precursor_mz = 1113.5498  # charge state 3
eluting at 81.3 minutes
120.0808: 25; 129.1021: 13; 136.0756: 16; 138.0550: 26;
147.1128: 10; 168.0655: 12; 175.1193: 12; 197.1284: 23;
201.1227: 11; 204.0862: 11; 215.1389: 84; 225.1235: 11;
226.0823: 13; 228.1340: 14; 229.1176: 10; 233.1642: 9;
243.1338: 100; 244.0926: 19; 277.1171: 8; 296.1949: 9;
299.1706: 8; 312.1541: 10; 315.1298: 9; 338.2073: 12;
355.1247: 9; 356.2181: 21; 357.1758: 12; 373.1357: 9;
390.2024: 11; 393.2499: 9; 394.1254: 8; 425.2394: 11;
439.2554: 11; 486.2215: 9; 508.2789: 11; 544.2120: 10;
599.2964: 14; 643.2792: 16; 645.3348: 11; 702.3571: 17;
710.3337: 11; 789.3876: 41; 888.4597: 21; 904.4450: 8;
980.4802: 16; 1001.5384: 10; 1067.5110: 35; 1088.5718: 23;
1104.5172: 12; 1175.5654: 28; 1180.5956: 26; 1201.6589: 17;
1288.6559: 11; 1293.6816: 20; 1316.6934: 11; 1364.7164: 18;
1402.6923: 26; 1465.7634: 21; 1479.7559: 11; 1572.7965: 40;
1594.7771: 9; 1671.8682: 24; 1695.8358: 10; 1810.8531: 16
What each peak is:
* 147.11 = y1
* 393.25 = y3
* 197.13 = y3^2
* 508.28 = y4
* 645.33 = y5
* 702.36 = y6
* 789.39 = y7
* 888.46 = y8
* 1001.54 = y9
* 1088.57 = y10
* 1201.66 = y11
* 1316.69 = y12
* 1479.76 = y13
* 1594.78 = y14
* 1695.84 = y15
* 1810.85 = y16
* 243.13 = b2
* 356.22 = b3
* 599.30 = b5
* 129.10 = y1-H2O
* 225.12 = b2-H2O
* 338.21 = b3-H2O
* 710.33 = b6-H2O
* 215.14 = a2
* 201.12 = int. LS
* 226.08 = int. EN-H2O
* 228.13 = int. GGL
* 229.12 = int. ID
* 244.09 = int. EN
* 277.12 = int. EF
* 299.17 = int. AGGL
* 315.13 = int. NEA
* 355.12 = int. ENE-H2O
* 357.18 = int. IEN
* 373.14 = int. ENE
* 390.20 = int. LEF
* 394.13 = int. DYD
* 486.22 = int. IENE
* 120.08 = imm. F
* 136.08 = imm. Y
Hits:
1. EIIENEAGGLLEFIDTDYDLSLVSGHDFVK, 0.99
Modified residues: none
Theoretical neutral mass: 3337.6242 Da
Intensity explained: 63%
Taxon: Treponema denticola
Measured neutral mass: 3337.628 Da

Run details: Taxon: Treponema denticola ATCC 35405. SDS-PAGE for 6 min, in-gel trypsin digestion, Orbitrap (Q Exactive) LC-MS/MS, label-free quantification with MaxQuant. Sample details: strain: ATCC 35405. enzyme=trypsin. The mass spectrometer was Q Exactive.